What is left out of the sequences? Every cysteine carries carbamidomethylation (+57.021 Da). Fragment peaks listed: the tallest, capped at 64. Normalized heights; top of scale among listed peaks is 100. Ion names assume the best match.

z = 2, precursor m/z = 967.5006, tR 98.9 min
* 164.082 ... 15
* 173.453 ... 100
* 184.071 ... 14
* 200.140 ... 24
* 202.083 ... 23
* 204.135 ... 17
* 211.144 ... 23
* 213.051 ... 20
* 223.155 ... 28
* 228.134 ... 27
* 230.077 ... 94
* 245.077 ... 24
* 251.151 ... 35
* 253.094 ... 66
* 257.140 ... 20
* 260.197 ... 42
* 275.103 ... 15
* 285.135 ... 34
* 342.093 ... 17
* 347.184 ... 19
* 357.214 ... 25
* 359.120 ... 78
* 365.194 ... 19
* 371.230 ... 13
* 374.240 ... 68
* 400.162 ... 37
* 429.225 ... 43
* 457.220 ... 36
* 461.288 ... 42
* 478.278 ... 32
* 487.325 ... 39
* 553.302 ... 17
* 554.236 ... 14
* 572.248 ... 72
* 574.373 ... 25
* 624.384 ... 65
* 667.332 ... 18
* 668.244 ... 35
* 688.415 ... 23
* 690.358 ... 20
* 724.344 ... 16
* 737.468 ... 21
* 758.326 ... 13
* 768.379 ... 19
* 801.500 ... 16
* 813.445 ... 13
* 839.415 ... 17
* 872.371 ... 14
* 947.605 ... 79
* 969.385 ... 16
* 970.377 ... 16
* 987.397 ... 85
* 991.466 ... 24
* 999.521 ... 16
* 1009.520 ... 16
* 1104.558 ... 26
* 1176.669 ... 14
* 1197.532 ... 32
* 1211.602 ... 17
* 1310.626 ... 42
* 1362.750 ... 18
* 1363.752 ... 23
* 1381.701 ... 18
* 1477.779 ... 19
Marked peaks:
260.197	y(2)
357.214	y(3)-NH3
365.194	internal HIN
374.240	y(3)
400.162	internal FHD
429.225	a(4)
457.220	b(4)
461.288	internal PLLH
478.278	internal LHIN
487.325	y(4)
554.236	b(5)-H2O
572.248	b(5)
574.373	internal PLLHI
624.384	y(5)
688.415	internal PLLHIN
724.344	b(12)++
737.468	y(6)
758.326	b(6)
872.371	b(7)
947.605	y(8)
969.385	b(8)-H2O
970.377	b(8)-NH3
987.397	b(8)
1176.669	y(10)
1197.532	b(10)
1310.626	b(11)
1362.750	y(11)
1363.752	y(11) 13C
1477.779	y(12)
Likeliest peptide: ATFHDWNDPLLHINLK
Match confidence: 0.99
Modified residues: none | Chemical formula: C90H132N24O24 | Precursor mass error: +1.0 ppm | Bond coverage: 10 of 15 | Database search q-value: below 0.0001 | Protein: Chaperone protein HtpG (htpG, Q8RGH4) | Taxon: Fusobacterium nucleatum | Precursor neutral mass: 1932.987 Da

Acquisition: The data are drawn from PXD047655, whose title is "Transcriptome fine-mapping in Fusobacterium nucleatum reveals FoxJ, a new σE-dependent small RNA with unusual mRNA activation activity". Sampled organism(s): Fusobacterium nucleatum subsp. nucleatum ATCC 23726. Recorded for this sample: strain: ATCC 23726; material: cells; genome: NZ_CP028109.1. The protease used was trypsin. Instrument and fragmentation method: Orbitrap Fusion, HCD.